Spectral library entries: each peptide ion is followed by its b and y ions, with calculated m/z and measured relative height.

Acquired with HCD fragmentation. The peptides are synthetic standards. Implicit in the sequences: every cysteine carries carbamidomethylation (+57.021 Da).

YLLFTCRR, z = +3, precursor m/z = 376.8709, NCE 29
(175.119 12%) (y(1))
(246.129 1%) (y(3)^2)
(277.155 4%) (b(2))
(296.653 4%) (y(4)^2)
(370.187 24%) (y(5)^2)
(426.729 100%) (y(6)^2)
(483.271 55%) (y(7)^2)
(491.251 1%) (y(3))
(592.298 3%) (y(4))
(739.367 2%) (y(5))

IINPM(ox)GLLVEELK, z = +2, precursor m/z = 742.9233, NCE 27
(147.113 3%) (y(1))
(227.175 29%) (b(2))
(260.197 5%) (y(2))
(341.218 29%) (b(3))
(389.239 2%) (y(3))
(518.282 6%) (y(4))
(524.291 4%) (y(9)^2)
(572.818 100%) (y(10)^2)
(617.350 5%) (y(5))
(629.839 52%) (y(11)^2)
(642.328 2%) (b(6))
(686.381 1%) (y(12)^2)
(730.435 7%) (y(6))
(755.412 2%) (b(7))
(843.519 2%) (y(7))
(868.496 1%) (b(8))
(900.540 13%) (y(8))
(967.565 1%) (b(9))
(1047.575 3%) (y(9))
(1144.628 62%) (y(10))
(1258.671 22%) (y(11))
(1371.755 1%) (y(12))

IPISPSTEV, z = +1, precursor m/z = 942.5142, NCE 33
(211.144 42%) (b(2))
(247.129 5%) (y(2))
(324.228 10%) (b(3))
(348.177 16%) (y(3))
(411.260 41%) (b(4))
(435.209 6%) (y(4))
(508.313 3%) (b(5))
(532.261 100%) (y(5))
(595.345 5%) (b(6))
(619.293 38%) (y(6))
(696.393 2%) (b(7))
(825.435 5%) (b(8))
(829.430 22%) (y(8))

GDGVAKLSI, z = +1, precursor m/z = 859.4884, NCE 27
(230.077 3%) (b(3))
(329.146 12%) (b(4))
(332.218 2%) (y(3))
(400.183 30%) (b(5))
(460.313 25%) (y(4))
(528.278 16%) (b(6))
(531.350 16%) (y(5))
(641.362 100%) (b(7))
(687.440 12%) (y(7))
(728.394 36%) (b(8))

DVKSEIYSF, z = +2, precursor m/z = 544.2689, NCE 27
(166.086 79%) (y(1))
(215.103 6%) (b(2))
(253.118 100%) (y(2))
(343.198 3%) (b(3))
(416.182 9%) (y(3))
(418.213 2%) (b(7)^2)
(430.230 3%) (b(4))
(461.729 8%) (b(8)^2)
(559.272 14%) (b(5))
(672.356 48%) (b(6))
(835.420 33%) (b(7))
(873.435 15%) (y(7))
(922.452 15%) (b(8))

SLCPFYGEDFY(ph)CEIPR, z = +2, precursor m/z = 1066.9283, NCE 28
(175.119 4%) (y(1))
(201.123 8%) (b(2))
(272.172 55%) (y(2))
(361.154 28%) (b(3))
(385.256 13%) (y(3))
(458.207 2%) (b(4))
(514.298 2%) (y(4))
(605.275 4%) (b(5))
(674.329 13%) (y(5))
(764.794 7%) (y(11)^2)
(768.339 9%) (b(6))
(838.329 7%) (y(12)^2)
(886.855 81%) (y(13)^2)
(917.359 18%) (y(6))
(966.870 34%) (y(14)^2)
(1064.427 21%) (y(7))
(1179.454 31%) (y(8))
(1308.497 8%) (y(9))
(1365.518 100%) (y(10))
(1528.581 41%) (y(11))
(1675.650 9%) (y(12))
(1772.703 34%) (y(13))

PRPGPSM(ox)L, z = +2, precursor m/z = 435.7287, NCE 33
(132.102 39%) (y(1))
(253.148 7%) (b(5)^2)
(254.161 100%) (b(2))
(279.137 15%) (y(2))
(296.664 14%) (b(6)^2)
(370.181 24%) (b(7)^2)
(408.235 27%) (b(4))
(463.222 9%) (y(4))
(505.288 8%) (b(5))
(592.320 41%) (b(6))
(617.296 40%) (y(6))
(739.356 21%) (b(7))